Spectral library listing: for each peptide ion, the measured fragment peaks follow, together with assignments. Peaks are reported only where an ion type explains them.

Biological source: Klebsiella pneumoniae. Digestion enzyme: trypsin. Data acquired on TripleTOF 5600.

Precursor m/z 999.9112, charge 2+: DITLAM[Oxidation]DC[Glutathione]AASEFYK
147.113; 18 y1
187.144; 26 internal IT-CO
197.129; 5 internal IT-H2O
199.071; 6 internal SE-H2O
201.123; 100 a2
215.139; 23 internal IT
217.082; 4 internal SE
219.080; 6 internal AM[Oxidation]
229.118; 60 b2
263.071; 4 internal M[Oxidation]D
286.176; 8 internal TLA
292.166; 7 y2-H2O
302.171; 4 a3
310.176; 34 y2
312.155; 92 b3-H2O
330.166; 59 b3
334.107; 7 internal AM[Oxidation]D
364.152; 7 internal SEF
425.239; 25 b4-H2O
457.246; 25 y3
496.276; 3 b5-H2O
514.286; 6 b5
568.273; 5 y4-H2O
586.285; 11 y4
673.320; 36 y5
744.356; 23 y6
815.393; 17 y7
1223.478; 5 y8
1338.501; 8 y9
1421.528; 6 y10-CH4SO
1492.564; 9 y11-CH4SO
1556.562; 4 y11
Match probability: 90%